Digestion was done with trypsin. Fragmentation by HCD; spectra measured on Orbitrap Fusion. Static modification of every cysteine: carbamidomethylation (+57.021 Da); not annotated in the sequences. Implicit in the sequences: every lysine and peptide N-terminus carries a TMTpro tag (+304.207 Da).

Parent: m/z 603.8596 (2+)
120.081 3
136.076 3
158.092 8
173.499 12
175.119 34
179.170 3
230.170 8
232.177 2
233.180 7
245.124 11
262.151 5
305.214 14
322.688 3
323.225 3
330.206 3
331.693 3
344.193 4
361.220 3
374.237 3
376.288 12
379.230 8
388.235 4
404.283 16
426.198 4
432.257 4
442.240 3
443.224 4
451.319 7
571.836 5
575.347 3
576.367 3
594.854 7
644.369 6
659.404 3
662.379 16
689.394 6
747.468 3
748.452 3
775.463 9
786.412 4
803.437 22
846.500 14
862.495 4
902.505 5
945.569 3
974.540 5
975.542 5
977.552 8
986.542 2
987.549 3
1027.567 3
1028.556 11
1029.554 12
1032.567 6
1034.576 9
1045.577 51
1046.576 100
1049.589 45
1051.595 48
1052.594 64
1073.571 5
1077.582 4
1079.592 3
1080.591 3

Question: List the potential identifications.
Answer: VNGSLAVSR
Chance of being right: 0.99
Close rivals: none

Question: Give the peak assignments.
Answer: y1-NH3 = 158.092; y1 = 175.119; y2-NH3 = 245.124; y2 = 262.151; whole tag = 305.214; y3-NH3 = 344.193; y3 = 361.220; a1 = 376.288; b1 = 404.283; y4 = 432.257; b3 = 575.347; p-H2O++ = 594.854; b4-H2O = 644.369; b4 = 662.379; y7 = 689.394; a5 = 747.468; b5 = 775.463; y8-NH3 = 786.412; y8 = 803.437; b6 = 846.500; b7 = 945.569

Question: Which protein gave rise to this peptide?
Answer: Protein phosphatase 1A (Ppm1a, P20650), residues 187 to 195 (not unique: other genes encoding it, 1).

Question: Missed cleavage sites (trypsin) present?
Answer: None present.